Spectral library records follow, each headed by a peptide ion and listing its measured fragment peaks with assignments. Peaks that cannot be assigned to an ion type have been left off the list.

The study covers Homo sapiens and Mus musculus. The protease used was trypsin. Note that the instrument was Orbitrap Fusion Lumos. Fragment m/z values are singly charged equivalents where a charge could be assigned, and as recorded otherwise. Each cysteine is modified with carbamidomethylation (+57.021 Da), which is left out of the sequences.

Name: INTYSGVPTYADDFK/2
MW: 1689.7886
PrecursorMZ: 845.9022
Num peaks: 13
147.114 7 y1+
216.100 6 internal NT
228.135 29 b2+
294.182 18 y2+
329.184 17 b3+
409.210 11 y3+
548.244 9 y10-NH3++
595.270 14 y5+
663.265 15 internal PTYADD
758.333 8 y6+
956.437 100 y8+
1112.515 11 y10+
1199.567 12 y11+
Match confidence: 99%

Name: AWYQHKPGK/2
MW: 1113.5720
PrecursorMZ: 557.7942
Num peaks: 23
110.071 17 imm H
129.102 65 y1-H2O+
130.086 24 y1-NH3+
136.075 39 imm Y
147.112 33 y1+
159.091 19 imm W
204.134 18 y2+
230.128 76 a2+
258.123 99 b2+
266.160 100 internal HK
283.177 9 y3-H2O+
292.130 13 internal YQ
301.186 99 y3+
394.216 10 internal QHK
411.270 12 y4-H2O+
429.185 25 internal YQH
429.281 29 y4+
513.759 11 y8-NH3++
566.338 34 y5+
677.371 17 y6-NH3+
694.398 19 y6+
814.399 17 b6+
857.459 63 y7+
Match confidence: 99%

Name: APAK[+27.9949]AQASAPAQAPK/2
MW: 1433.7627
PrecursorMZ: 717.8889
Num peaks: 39
129.102 18 y1-H2O+
141.102 43 a2+
147.113 18 y1+
169.097 56 b2+
200.103 11 internal AQ
200.140 7 internal AK[+27.9949]-CO
222.124 11 b3-H2O+
226.155 14 y2-H2O+
228.134 23 internal AK[+27.9949]
240.135 26 b3+
244.166 95 y2+
297.156 46 internal PAQ
297.193 9 y3-H2O+
299.172 13 internal AK[+27.9949]A
315.203 25 y3+
325.188 79 internal PAK[+27.9949]
358.175 8 internal AQAS
368.194 40 b8-H2O++
396.225 77 b4+
427.234 7 internal AK[+27.9949]AQ
443.262 8 y4+
467.264 26 b5+
524.284 21 internal PAK[+27.9949]AQ
595.322 25 b6+
611.354 100 y6+
666.359 10 b7+
682.384 37 y7+
735.382 15 b8-H2O+
753.397 12 b8+
769.422 52 y8+
806.418 12 b9-H2O+
824.432 16 b9+
840.458 59 y9+
950.501 7 y10-H2O+
951.493 23 y10-NH3+
968.517 48 y10+
1039.553 78 y11+
1195.642 23 y12+
1266.684 23 y13+
Match confidence: 90%